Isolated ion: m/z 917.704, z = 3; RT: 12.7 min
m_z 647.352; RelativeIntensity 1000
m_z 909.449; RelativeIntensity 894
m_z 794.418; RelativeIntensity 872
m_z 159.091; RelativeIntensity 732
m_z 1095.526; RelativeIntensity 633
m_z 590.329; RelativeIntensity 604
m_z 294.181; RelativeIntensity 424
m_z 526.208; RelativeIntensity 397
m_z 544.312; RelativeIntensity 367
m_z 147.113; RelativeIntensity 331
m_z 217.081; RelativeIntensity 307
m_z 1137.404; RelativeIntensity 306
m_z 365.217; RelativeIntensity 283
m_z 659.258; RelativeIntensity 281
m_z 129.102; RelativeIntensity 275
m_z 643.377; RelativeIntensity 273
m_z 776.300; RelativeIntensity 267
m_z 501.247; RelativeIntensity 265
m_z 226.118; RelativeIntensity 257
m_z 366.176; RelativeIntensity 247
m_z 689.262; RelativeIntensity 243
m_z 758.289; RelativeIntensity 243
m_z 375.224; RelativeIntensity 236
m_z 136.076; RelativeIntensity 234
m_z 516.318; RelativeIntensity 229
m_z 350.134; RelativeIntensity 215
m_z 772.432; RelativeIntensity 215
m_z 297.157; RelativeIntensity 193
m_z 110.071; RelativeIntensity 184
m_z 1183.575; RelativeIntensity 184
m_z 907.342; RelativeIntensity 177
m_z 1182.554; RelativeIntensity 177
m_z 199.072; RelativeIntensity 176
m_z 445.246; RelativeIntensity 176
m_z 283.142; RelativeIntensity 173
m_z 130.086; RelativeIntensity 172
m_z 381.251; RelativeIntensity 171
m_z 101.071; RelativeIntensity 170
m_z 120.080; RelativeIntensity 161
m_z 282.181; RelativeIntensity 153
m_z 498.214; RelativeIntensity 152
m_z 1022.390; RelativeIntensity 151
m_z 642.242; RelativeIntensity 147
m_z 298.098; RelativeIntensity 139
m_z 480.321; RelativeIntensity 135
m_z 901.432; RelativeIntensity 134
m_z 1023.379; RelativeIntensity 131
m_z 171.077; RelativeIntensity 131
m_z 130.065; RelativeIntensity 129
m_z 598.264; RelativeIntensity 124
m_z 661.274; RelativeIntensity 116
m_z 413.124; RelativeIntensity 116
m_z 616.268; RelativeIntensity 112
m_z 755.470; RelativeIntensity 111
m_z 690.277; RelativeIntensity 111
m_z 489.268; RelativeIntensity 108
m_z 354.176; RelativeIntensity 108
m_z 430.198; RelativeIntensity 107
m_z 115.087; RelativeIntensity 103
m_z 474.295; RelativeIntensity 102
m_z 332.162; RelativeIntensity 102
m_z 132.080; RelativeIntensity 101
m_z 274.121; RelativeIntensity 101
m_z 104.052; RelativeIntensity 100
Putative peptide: LDHC[Carbamidomethyl]YSMDDSEDTSWDFGPQAFK
Estimated probability: 0.99
Molecular formula: C119H163N29O43S2 | Calculated mass: 2750.0901 Da | Cleavages seen: 15 of 22 | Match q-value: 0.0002 | Residues the ladder does not order: L1-H3, S10-T13, P19-Q20
Interpreted peaks:
| m/z | ion |
|---|---|
| 101.071 | imm. Q |
| 104.052 | imm. M |
| 110.071 | imm. H |
| 120.080 | imm. F |
| 129.102 | y1-18 |
| 130.086 | y1-17 |
| 136.076 | imm. Y |
| 147.113 | y1 |
| 159.091 | imm. W |
| 199.072 | internal SE-18 |
| 217.081 | internal SE |
| 226.118 | internal PQ |
| 274.121 | internal SW |
| 283.142 | internal GPQ |
| 294.181 | y2 |
| 297.157 | internal PQA |
| 298.098 | internal HC[Carbamidomethyl] |
| 354.176 | internal GPQA |
| 365.217 | y3 |
| 366.176 | b3 |
| 413.124 | internal DHC[Carbamidomethyl] |
| 498.214 | a4 |
| 526.208 | b4 |
| 590.329 | y5 |
| 647.352 | y6 |
| 661.274 | a5 |
| 689.262 | b5 |
| 758.289 | b6-18 |
| 776.300 | b6 |
| 794.418 | y7 |
| 907.342 | b7 |
| 909.449 | y8 |
| 1095.526 | y9 |
| 1137.404 | b9 |
| 1182.554 | y10 |

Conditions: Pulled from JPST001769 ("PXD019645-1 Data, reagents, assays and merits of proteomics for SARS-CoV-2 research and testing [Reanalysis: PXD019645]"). The proteins were cleaved with trypsin. The instrument in this experiment was Orbitrap Fusion Lumos.